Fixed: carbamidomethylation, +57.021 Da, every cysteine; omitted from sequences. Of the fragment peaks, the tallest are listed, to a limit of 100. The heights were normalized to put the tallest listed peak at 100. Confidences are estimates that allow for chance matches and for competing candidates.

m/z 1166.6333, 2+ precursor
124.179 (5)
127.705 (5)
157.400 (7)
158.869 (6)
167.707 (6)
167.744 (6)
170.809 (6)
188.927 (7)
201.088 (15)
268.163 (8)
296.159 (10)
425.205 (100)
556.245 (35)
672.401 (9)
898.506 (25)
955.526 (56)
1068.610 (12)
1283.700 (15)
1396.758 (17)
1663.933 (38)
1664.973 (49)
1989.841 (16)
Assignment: (-17.03)-QIAEMLPGILSQLGPEGLNQLK
Posterior probability: 90%
Not ruled out: n/a
Chemical formula: C104H174N26O32S | Monoisotopic mass: 2331.2508 Da | Explained intensity: 75% | Bonds covered: 10 of 21 | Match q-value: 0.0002 | Precursor neutral mass: 2331.252 Da
Fragment ions:
672.401: y6
898.506: y8
955.526: y9
1068.610: y10
1283.700: y12
1396.758: y13
1663.933: y16
296.159: b3
425.205: b4
556.245: b5
268.163: a3
201.088: int(AE)

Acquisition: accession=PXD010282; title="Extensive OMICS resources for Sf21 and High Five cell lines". Species in the dataset: Spodoptera frugiperda and Trichoplusia ni. Sample details: strain: High Five; material: cells; extract: tryptic peptides, high pH reversed-phase prefractionated; method: MaxQuant Andromeda peak list, HCD FTMS. Cleaved with trypsin. Peaks come from MaxQuant's processed lists, in which most multiply charged fragments are given as 1+.